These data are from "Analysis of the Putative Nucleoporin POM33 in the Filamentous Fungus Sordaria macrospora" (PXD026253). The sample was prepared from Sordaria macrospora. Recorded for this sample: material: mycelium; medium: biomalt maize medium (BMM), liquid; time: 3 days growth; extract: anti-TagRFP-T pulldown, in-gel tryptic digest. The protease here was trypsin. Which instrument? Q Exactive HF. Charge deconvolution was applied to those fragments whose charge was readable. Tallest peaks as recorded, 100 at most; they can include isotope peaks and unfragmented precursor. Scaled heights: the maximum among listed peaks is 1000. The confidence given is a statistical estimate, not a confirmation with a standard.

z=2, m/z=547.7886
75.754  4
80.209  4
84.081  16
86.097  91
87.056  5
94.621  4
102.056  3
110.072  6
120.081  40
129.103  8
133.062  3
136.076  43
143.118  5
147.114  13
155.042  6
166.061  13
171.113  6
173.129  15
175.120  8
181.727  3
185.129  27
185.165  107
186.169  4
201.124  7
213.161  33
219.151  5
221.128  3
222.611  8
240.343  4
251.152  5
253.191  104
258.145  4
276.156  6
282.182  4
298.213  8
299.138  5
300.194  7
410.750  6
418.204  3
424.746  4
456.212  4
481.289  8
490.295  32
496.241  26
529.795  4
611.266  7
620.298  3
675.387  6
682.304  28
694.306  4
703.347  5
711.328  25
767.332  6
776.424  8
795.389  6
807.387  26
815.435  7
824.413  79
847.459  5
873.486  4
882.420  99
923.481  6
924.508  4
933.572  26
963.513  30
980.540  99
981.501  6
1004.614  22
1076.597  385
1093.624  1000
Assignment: LVSLADGYEK
Reliability: fairly high, 90%
Mods: none
Elemental formula: C49H79N11O17
Monoisotopic mass: 1093.5655 Da
Mass error: -2.6 ppm
Protein: MPN domain-containing protein (SMACR_01502, A0A8S8ZL55)
Protein positions: 249-258
Taxon: Sordaria macrospora
Interpreted peaks:
- 84.08: imm(K-17)
- 86.10: imm(L/I)
- 102.06: imm(E)
- 129.10: y1-18
- 136.08: imm(Y)
- 147.11: y1
- 185.17: a2
- 186.17: a2 iso1
- 213.16: b2
- 258.15: y2-18
- 276.16: y2
- 282.18: b3-18
- 300.19: b3
- 496.24: y4
- 611.27: y5
- 682.30: y6
- 795.39: y7
- 882.42: y8